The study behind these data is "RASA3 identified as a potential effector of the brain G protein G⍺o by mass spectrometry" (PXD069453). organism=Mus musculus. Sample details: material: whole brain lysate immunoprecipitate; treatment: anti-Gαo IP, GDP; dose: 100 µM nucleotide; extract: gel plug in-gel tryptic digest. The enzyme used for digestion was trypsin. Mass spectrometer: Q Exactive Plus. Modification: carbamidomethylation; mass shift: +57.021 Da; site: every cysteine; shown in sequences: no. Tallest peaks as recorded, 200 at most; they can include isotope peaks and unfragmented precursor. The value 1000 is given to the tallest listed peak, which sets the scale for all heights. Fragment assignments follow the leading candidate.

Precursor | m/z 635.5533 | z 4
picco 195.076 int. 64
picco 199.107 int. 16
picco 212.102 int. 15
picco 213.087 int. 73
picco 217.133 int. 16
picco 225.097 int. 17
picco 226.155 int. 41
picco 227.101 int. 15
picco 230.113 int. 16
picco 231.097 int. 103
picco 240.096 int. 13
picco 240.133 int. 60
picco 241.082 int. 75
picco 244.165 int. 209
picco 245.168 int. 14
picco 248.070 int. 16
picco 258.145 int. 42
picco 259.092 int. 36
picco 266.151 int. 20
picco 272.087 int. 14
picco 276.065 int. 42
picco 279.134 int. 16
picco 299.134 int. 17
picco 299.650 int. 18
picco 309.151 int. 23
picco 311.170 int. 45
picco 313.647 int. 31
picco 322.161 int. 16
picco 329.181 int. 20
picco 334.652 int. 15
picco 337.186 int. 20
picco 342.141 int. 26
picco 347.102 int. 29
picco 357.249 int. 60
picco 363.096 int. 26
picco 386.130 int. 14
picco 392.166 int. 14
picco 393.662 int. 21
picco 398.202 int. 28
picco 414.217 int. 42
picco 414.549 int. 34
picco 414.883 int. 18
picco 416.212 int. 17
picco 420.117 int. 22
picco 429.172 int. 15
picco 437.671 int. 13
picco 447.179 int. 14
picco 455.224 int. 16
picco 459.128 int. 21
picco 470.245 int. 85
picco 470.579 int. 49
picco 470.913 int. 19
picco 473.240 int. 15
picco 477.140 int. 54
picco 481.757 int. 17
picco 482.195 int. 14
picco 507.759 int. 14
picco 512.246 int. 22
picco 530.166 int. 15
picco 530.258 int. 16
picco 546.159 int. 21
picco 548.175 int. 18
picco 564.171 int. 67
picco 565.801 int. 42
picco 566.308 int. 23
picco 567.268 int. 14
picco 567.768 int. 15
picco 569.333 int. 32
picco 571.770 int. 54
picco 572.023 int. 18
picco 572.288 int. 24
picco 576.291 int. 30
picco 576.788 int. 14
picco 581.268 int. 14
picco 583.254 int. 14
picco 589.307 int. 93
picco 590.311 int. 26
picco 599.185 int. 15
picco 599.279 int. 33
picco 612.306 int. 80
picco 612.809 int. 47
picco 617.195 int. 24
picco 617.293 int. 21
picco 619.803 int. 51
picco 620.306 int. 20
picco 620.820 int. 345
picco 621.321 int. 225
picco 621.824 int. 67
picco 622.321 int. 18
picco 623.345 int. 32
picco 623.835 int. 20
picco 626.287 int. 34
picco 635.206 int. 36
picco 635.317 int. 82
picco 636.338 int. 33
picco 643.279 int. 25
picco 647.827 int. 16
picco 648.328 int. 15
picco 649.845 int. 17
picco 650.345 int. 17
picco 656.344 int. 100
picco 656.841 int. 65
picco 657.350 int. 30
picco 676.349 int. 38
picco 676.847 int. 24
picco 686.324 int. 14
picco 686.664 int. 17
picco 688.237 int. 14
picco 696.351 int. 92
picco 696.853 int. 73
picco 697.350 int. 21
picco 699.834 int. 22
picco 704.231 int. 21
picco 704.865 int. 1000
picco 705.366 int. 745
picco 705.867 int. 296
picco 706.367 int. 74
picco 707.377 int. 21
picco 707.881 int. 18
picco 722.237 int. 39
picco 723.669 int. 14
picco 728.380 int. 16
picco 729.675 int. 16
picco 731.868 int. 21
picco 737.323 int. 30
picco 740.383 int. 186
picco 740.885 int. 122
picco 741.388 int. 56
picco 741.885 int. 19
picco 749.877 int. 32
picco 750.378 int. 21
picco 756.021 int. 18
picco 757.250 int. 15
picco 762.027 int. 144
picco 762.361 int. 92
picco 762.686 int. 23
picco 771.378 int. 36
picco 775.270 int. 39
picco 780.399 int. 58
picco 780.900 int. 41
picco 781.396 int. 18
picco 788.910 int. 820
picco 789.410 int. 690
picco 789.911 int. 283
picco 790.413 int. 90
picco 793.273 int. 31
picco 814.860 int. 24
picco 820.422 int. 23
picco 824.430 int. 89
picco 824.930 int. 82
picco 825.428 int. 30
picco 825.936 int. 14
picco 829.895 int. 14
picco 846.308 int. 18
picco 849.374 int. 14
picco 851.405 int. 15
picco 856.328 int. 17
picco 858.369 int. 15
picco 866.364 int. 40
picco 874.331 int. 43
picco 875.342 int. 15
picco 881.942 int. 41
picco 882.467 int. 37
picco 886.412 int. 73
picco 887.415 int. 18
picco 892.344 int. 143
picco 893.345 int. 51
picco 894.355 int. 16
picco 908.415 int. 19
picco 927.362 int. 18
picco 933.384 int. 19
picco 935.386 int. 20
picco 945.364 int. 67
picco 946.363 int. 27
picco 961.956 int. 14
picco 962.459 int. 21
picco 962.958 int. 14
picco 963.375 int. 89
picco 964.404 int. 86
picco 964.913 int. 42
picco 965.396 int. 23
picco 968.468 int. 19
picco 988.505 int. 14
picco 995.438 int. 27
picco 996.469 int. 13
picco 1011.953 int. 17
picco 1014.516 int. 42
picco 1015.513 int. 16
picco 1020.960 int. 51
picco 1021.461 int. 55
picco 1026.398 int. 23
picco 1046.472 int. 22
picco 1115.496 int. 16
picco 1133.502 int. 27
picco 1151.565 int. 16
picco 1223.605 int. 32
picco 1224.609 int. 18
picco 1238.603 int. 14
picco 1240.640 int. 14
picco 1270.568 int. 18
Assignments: 279.134 y2 | 589.307 y5 | 882.467 y7 | 572.288 y9++ | 1240.640 y10 | 620.820 y10++ | 414.217 y10+++ | 656.344 y11++ | 704.865 y12++ | 470.245 y12+++ | 740.383 y13++ | 788.910 y14++ | 824.430 y15++ | 881.942 y16++ | 961.956 y17++ | 258.145 b3 | 329.181 b4 | 416.212 b5 | 473.240 b6 | 530.258 b7 | 617.293 b8 | 892.344 b10 | 963.375 b11 | 728.380 y6-NH3 | 1223.605 y10-NH3 | 612.306 y10-NH3++ | 647.827 y11-NH3++ | 696.351 y12-NH3++ | 731.868 y13-NH3++ | 780.399 y14-NH3++ | 996.469 y18-H2O++ | 240.133 b3-H2O | 311.170 b4-H2O | 398.202 b5-H2O | 455.224 b6-H2O | 512.246 b7-H2O | 599.279 b8-H2O | 874.331 b10-H2O | 945.364 b11-H2O | 935.386 a11 | 212.102 int(ASA-H2O) | 230.113 int(ASA) | 248.070 int(SC) | 266.151 int(PAP) | 276.065 int(CD) | 337.186 int(APAP) | 347.102 int(CDA) | 363.096 int(SCD) | 420.117 int(GSCD) | 414.549 y10+++ M+1 | 414.883 y10+++ M+2 | 470.579 y12+++ M+1 | 470.913 y12+++ M+2 | 590.311 y5 M+1 | 612.809 y10-NH3++ M+1 | 621.321 y10++ M+1 | 621.824 y10++ M+2 | 622.321 y10++ M+3 | 648.328 y11-NH3++ M+1 | 656.841 y11++ M+1 | 696.853 y12-NH3++ M+1 | 697.350 y12-NH3++ M+2 | 705.366 y12++ M+1 | 705.867 y12++ M+2 | 706.367 y12++ M+3 | 740.885 y13++ M+1 | 741.388 y13++ M+2 | 741.885 y13++ M+3 | 780.900 y14-NH3++ M+1 | 781.396 y14-NH3++ M+2 | 789.410 y14++ M+1 | 789.911 y14++ M+2 | 790.413 y14++ M+3 | 824.930 y15++ M+1 | 825.428 y15++ M+2 | 825.936 y15++ M+3 | 875.342 b10-H2O M+1 | 893.345 b10 M+1 | 894.355 b10 M+2 | 946.363 b11-H2O M+1 | 962.459 y17++ M+1 | 962.958 y17++ M+2 | 1224.609 y10-NH3 M+1
Ranking:
* VASASGGSCDAPAPAPFNHRPGRPY 0.99
PTMs: only the fixed ones; Calculated monoisotopic mass: 2538.1822 Da; Precursor error: +0.7 ppm; Cleavages seen: 17 of 24; Protein: Drebrin (Dbn1, Q9QXS6); Position in protein: 300-324; Measured neutral mass: 2538.184 Da